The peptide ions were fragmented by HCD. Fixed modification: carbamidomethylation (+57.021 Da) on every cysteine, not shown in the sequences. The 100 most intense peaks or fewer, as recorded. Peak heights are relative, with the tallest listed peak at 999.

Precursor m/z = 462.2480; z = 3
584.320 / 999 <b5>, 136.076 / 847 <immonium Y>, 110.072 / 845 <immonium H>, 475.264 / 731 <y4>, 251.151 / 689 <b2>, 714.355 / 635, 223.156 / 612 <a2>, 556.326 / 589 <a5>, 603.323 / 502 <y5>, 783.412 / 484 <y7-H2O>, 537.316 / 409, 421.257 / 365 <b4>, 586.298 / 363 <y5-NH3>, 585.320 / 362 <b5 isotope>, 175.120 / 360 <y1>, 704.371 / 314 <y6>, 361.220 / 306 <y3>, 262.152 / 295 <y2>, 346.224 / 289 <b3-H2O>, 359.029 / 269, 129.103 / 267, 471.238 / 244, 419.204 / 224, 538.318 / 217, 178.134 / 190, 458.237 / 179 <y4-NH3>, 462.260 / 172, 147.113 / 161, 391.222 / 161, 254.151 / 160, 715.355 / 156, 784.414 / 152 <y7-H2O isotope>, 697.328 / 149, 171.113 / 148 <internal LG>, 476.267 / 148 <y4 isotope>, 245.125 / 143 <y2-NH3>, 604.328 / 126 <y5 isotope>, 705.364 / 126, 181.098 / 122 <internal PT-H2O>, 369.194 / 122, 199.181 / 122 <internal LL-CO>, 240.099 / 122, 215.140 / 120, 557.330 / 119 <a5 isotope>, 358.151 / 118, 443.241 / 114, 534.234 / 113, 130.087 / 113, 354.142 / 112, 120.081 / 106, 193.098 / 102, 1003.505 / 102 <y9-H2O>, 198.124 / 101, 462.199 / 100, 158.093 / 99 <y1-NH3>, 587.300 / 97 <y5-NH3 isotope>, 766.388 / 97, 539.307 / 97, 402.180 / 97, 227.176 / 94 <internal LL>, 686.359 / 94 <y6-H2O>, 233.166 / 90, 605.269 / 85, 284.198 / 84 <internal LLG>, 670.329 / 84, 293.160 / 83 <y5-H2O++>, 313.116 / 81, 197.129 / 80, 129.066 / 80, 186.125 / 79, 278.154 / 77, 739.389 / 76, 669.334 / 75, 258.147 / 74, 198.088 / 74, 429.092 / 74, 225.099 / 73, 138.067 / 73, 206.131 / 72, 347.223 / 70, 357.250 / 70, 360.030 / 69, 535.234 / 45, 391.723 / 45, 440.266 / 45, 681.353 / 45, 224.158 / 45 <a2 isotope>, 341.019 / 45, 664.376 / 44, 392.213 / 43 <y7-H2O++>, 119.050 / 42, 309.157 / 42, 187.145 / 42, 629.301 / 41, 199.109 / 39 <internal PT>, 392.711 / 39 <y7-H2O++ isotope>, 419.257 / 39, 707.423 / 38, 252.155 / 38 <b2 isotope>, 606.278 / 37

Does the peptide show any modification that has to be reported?
No, none.

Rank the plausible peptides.
HLLGYPTQNVSR 0.90

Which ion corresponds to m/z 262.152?
m/z 262.152 is due to y2, that is, the last 2 residues (SR), charge 1+.

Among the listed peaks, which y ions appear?
y1, y2, y3, y4, y5 and y6.

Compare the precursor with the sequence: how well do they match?
theoretical_mz=462.2492; error=-2.7 ppm.